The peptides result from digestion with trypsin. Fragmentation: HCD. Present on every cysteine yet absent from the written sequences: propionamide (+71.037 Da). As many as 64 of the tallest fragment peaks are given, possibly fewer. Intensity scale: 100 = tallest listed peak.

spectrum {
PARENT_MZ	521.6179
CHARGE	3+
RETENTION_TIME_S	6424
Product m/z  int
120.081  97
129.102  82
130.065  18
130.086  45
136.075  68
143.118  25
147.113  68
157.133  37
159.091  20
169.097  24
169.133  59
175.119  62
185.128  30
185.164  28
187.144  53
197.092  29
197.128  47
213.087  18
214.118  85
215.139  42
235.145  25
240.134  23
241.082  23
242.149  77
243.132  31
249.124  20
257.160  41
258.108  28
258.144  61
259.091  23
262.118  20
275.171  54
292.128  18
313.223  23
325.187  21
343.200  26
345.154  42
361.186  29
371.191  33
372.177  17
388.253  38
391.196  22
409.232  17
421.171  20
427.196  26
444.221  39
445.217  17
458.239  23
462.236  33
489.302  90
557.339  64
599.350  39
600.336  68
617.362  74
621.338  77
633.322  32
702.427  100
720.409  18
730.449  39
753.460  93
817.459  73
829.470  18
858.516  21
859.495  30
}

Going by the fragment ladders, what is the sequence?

In neutral form, the 3+ precursor at m/z 521.6179 has a mass of 1561.832 Da.

y series, C-terminal end first, starting from the mass of water plus a proton (19.018):
y1 147.113: +128.095 = K
y2 275.171: +128.058 = Q
y3 388.253: +113.082 = L/I
y4 489.302: +101.049 = T
y5 617.362: +128.060 = Q
y6 730.449: +113.087 = L/I
y7 859.495: +129.046 = E
The last y ion falls 703.34 short of MH+, which corresponds to a gap, left open

b series, reading in from the N-terminus, initial value a proton (1.007):
b2 214.118: +213.111 = perhaps G + R, or N + V (order unknown)
b3 361.186: +147.068 = F
b4 462.236: +101.050 = T

Given the precursor mass, the b ion at 462.236 and the y ion at 859.495 break bonds that are 242.12 apart: perhaps E + L/I, or N + Q (order unknown)

These steps get as far as {213.111}FT{242.12}ELQTLQK, leaving the gaps open. L = Leu or Ile.

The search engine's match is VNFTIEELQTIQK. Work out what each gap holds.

Gap 213.111 -> VN (213.111)
Gap 242.12 -> IE (242.127)
Calculated mass 1561.835 Da; observed 1561.832 Da.

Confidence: 99%
Peak assignments:
- F immonium, 120.081
- y4, 489.302
- b2, 214.118
- y1-H2O, 129.102
- y5, 617.362
- y5-NH3, 600.336
- y1, 147.113
- y2-NH3, 258.144
- y2, 275.171
- y1-NH3, 130.086
- y2-H2O, 257.160
- y6, 730.449
- b4-H2O, 444.221
- y5-H2O, 599.350
- y3, 388.253
- b4, 462.236
- int. ELQ, 371.191
- y7, 859.495
- b3, 361.186
- b2-NH3, 197.092
- int. LQT, 343.200
- int. LQT-H2O, 325.187
- int. IEE, 372.177